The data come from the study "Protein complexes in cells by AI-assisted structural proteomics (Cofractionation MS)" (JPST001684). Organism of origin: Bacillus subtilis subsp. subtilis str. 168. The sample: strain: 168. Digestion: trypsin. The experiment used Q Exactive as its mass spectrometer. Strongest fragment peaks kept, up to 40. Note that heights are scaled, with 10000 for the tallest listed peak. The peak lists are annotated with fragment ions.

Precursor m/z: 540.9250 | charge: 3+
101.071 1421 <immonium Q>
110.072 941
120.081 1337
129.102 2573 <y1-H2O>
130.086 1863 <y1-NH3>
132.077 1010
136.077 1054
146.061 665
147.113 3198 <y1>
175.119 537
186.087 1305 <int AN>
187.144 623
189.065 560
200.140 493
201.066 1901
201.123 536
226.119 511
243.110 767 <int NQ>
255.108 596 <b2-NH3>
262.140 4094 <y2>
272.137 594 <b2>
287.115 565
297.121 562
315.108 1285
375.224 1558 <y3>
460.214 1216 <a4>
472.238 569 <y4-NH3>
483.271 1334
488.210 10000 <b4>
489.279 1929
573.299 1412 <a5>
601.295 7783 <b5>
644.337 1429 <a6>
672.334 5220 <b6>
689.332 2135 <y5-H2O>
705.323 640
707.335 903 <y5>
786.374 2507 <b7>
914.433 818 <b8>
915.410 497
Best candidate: DRSEIANQW[Dioxidation]NLDK 90%
Modified residues: dioxidation on W9
Formula: C67H105N21O26
Calculated mass: 1619.7540 Da
Share of listed intensity explained: 75%
Cleavages seen: 9 of 12
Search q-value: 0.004
Taxon: Bacillus subtilis
Neutral mass: 1619.753 Da
Order taken from the database: D1-R2, S3-E4, W9-N10